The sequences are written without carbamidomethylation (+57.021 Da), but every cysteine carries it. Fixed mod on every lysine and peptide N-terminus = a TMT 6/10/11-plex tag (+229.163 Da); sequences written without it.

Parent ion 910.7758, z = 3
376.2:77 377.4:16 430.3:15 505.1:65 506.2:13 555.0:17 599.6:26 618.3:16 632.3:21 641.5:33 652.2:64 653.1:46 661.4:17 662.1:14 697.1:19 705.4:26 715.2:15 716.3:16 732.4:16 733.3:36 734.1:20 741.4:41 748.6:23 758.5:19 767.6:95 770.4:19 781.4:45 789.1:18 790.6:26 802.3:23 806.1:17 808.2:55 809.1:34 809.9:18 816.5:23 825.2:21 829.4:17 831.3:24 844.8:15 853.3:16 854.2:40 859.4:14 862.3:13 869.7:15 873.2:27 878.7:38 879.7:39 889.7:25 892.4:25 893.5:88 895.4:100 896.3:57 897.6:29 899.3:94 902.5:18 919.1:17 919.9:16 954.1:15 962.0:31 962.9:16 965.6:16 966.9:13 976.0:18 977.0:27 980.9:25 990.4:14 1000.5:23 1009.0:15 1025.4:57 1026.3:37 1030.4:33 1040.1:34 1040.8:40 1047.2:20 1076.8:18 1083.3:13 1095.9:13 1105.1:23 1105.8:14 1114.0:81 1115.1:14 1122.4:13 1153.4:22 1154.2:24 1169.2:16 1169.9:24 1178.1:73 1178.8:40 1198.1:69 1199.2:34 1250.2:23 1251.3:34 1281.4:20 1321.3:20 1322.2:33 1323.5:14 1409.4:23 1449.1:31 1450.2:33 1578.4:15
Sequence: SLSSGFSPEEAQQQDEEFEK
How sure: near certain
Close rivals: none
PTMs: only the fixed ones
Chemical formula: C112[13C]8H182N26[15N]2O44
Error: -0.7 ppm
Share of listed intensity explained: 34%
Backbone bonds with an ion: 12 of 19
Organism: Mus musculus
Order taken from the database: S1-L2, S3-F6, E9-A11, D15-E16
Assignments:
- y1, 376.2
- b2, 430.3
- y2, 505.1
- y2 isotope, 506.2
- y3, 652.2
- b11 2+ or b5, 661.4
- y9 2+, 705.4
- b12-H2O 2+, 716.3
- y4, 781.4
- b6, 808.2
- b6 isotope, 809.1
- b14 2+, 853.3
- y12 2+, 869.7
- y5-H2O, 892.4
- b7, 895.4
- b7 isotope, 896.3
- y14 2+, 962.0
- y6, 1025.4
- y6 isotope, 1026.3
- b17 2+, 1040.1
- b18 2+, 1114.0
- y7, 1153.4
- b19 2+, 1178.1
- y8, 1281.4
- y9, 1409.4

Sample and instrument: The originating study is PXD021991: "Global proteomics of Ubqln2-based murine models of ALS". The study covers Homo sapiens and Mus musculus. Sample details: material: hippocampus; tmt channels: Ubqln2 knockout and wild type littermates mixed; method: TMT10-plex SPS-MS3, Orbitrap Fusion; fraction: 8. The protease used was trypsin. The experiment used CID for fragmentation. Fragment tolerance: 0.5 m/z.